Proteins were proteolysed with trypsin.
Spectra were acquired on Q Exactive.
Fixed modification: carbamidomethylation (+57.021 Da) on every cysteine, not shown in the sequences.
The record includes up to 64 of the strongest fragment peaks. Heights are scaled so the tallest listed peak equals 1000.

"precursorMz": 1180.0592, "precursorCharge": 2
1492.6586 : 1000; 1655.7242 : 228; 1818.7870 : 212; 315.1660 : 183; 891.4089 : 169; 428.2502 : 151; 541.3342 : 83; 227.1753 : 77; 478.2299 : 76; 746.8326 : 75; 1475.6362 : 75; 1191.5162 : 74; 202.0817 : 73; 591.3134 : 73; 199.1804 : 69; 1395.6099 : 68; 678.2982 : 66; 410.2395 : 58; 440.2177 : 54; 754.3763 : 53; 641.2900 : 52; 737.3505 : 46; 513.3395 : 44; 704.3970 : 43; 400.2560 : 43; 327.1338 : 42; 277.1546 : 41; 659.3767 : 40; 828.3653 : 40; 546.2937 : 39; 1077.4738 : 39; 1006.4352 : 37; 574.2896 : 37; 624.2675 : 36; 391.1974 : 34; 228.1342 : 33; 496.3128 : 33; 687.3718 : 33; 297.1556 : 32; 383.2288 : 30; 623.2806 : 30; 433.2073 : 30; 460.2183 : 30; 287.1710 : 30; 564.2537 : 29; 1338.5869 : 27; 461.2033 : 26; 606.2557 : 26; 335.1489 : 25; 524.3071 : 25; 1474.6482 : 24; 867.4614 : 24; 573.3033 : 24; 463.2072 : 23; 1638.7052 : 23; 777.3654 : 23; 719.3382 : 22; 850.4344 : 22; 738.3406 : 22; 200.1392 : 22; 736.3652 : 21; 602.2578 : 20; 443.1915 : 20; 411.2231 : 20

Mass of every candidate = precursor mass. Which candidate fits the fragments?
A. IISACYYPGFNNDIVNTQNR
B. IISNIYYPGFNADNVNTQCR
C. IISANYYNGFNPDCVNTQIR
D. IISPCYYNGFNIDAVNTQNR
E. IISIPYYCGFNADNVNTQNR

Option B: IISNIYYPGFNADNVNTQCR. A count of matched b and y ions gives 1 for A, 21 for B, 1 for C, 1 for D and 1 for E.

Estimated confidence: 99%
Fragment matches: 199.1804 (a2+), 200.1392 (int(NI-CO)), 202.0817 (int(SN)), 227.1753 (b2+), 228.1342 (int(NI)), 277.1546 (int(IY)), 297.1556 (int(ISN-H2O)), 315.1660 (int(ISN)), 327.1338 (int(YY)), 335.1489 (y2+), 391.1974 (int(NIY)), 400.2560 (a4+), 410.2395 (b4-H2O+), 411.2231 (b4-NH3+), 428.2502 (b4+), 440.2177 (int(IYY)), 443.1915 (int(DNVN)), 463.2072 (y3+), 478.2299 (int(SNIY)), 513.3395 (a5+), 524.3071 (b5-NH3+), 541.3342 (b5+), 564.2537 (y4+), 602.2578 (int(PGFNAD)), 678.2982 (y5+), 687.3718 (b6-NH3+), 704.3970 (b6+), 746.8326 (y13++), 777.3654 (y6+), 828.3653 (y14++), 850.4344 (b7-NH3+), 867.4614 (b7+), 891.4089 (y7+), 1006.4352 (y8+), 1077.4738 (y9+), 1191.5162 (y10+), 1338.5869 (y11+), 1395.6099 (y12+), 1474.6482 (y13-H2O+), 1475.6362 (y13-NH3+), 1492.6586 (y13+), 1638.7052 (y14-NH3+), 1655.7242 (y14+), 1818.7870 (y15+)